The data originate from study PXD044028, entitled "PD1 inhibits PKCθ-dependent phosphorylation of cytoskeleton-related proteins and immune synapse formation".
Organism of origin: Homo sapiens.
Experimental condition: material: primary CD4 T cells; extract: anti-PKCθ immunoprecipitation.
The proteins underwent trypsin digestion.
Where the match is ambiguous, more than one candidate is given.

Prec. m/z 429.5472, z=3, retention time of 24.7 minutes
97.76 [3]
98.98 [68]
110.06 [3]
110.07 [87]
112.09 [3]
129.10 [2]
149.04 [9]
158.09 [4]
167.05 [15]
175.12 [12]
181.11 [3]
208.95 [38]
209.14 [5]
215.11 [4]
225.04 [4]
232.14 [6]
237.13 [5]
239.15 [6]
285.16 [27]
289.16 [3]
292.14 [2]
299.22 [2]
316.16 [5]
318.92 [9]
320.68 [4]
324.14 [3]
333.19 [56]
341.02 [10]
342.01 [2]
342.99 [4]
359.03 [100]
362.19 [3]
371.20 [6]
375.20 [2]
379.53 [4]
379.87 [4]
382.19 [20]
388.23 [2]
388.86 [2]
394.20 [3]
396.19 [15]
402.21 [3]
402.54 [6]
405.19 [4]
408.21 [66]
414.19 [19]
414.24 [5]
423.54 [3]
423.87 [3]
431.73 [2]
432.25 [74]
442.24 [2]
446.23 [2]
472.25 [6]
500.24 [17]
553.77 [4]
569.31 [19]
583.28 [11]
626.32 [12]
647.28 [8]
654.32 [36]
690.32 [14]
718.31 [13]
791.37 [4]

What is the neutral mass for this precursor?
Computed: 1285.620 Da. Method: (m/z − 1.00728) × 3.

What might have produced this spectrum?
VRDEM[Oxidation]AHVTGR, 99%

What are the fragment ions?
y1+ 175.12, y2+ 232.14, y3+ 333.19, y4+ 432.25, y5+ 569.31, y5++ 285.16, y6++ 320.68, y7++ 394.20, b3+ 371.20, b4+ 500.24, b5+ 647.28, b5++ 324.14, b6+ 718.31, y1-NH3+ 158.09, y2-NH3+ 215.11, y3-NH3+ 316.16, y4-H2O+ 414.24, y7-CH4SO++ 362.19, b2-NH3+ 239.15, b5-CH4SO+ 583.28, b6-CH4SO+ 654.32, a4+ 472.25, a6+ 690.32, parent-CH4SO+++ 408.21, parent-H2O+++ 423.54, parent-NH3+++ 423.87, HV-CO internal 209.14, HV internal 237.13, immonium H 110.07, immonium R-NH3 112.09

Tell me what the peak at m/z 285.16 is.
The ion at m/z 285.16 is y5++, corresponding to the last 5 residues (HVTGR), charge 2+.

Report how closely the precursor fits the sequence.
Using the theoretical m/z of 429.5472, one obtains an error of 0.0 ppm.

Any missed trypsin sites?
1; cleavage was missed after R2.